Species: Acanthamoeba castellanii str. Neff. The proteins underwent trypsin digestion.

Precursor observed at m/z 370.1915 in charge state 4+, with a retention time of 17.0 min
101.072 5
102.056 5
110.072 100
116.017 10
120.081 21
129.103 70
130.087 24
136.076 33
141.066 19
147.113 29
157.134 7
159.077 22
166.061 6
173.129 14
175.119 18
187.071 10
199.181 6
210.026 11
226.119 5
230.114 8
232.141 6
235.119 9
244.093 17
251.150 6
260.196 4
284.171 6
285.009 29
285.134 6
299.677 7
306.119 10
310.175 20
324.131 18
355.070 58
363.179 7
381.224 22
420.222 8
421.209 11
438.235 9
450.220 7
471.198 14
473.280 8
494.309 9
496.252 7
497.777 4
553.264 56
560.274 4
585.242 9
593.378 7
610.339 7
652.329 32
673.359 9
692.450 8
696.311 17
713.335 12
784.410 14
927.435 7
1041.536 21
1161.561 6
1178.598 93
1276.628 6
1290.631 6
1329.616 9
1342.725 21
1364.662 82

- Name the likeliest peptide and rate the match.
  LGEHFNKVDQYK (prob. 99%)

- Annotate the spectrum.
  - 147.113: y1
- 310.175: y2
- 438.235: y3
- 553.264: y4
- 652.329: y5
- 1041.536: y8
- 1178.598: y9
- 1364.662: y11
- 129.103: y1-H2O
- 130.087: y1-NH3
- 420.222: y3-H2O
- 421.209: y3-NH3
- 1161.561: y9-NH3
- 159.077: int. GE-CO
- 187.071: int. GE
- 244.093: int. DQ
- 285.134: int. HF
- 306.119: int. GEH-H2O
- 324.131: int. GEH
- 471.198: int. GEHF
- 101.072: immonium Q
- 102.056: immonium E
- 110.072: immonium H
- 120.081: immonium F
- 136.076: immonium Y

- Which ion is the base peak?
  The ion observed at m/z 110.072 is immonium H. It represents the immonium ion of histidine.

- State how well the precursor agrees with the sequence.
  Against the calculated m/z of 370.1913, the error is +0.5 ppm.

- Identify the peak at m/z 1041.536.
  The signal at m/z 1041.536 is annotated y8: the last 8 residues (FNKVDQYK), charge 1+.

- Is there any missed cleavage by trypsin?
  The enzyme failed to cut after K7, giving a count of 1.